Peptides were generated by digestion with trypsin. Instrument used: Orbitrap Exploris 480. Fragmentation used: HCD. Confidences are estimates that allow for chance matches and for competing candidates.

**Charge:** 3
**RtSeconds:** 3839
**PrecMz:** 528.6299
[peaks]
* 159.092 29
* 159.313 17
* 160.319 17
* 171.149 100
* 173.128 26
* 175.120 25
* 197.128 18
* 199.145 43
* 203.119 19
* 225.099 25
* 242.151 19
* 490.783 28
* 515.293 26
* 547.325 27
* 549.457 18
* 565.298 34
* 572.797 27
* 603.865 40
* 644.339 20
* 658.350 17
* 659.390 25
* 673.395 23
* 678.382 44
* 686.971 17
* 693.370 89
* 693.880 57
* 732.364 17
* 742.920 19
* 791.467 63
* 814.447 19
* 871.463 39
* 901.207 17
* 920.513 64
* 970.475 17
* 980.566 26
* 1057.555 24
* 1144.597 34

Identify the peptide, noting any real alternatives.
1. VVAAVSHELITSTTR (99%)

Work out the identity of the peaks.
171.149	a2
175.120	y1
199.145	b2
225.099	SH internal
242.151	VAA internal
565.298	y5
572.797	y10++
678.382	y6
693.370	y13++
742.920	y14++
791.467	y7
920.513	y8
1057.555	y9
1144.597	y10

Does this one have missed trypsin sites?
Zero missed sites.

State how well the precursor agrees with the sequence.
Taking 528.6299 as the calculated m/z, the error equals 0.0 ppm.

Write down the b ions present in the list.
b2.